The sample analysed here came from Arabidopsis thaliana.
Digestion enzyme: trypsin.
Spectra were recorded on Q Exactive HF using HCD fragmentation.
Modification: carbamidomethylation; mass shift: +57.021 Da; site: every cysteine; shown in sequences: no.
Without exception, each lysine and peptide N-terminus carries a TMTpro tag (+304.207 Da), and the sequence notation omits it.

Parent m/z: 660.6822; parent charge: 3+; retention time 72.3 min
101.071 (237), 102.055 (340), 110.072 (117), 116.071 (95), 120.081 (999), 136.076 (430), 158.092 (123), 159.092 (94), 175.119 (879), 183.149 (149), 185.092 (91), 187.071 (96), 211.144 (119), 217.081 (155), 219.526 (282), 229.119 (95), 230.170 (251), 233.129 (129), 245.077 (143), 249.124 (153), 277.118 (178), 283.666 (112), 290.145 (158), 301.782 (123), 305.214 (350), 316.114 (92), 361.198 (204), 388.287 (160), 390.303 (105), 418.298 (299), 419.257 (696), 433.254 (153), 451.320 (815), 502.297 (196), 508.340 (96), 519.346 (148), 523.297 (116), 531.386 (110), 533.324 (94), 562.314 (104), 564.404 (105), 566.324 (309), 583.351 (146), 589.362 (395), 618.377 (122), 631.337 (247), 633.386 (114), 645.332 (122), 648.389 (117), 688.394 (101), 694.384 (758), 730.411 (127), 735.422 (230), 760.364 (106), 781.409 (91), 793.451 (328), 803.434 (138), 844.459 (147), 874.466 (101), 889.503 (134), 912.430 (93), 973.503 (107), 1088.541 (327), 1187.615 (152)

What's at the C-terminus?
R, that is, arginine.

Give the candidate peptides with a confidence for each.
NFQVVDENVELVDR
How sure: 99%

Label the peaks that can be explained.
120.081 is imm(F), 175.119 is y1, 694.384 is b3, 419.257 is b1, 305.214 is whole tag, 102.055 is imm(E), 793.451 is b4, 566.324 is b2, 631.337 is y5, 101.071 is imm(Q), 502.297 is y4, 290.145 is y2, 844.459 is y7, 730.411 is y6, 158.092 is y1-NH3, 973.503 is y8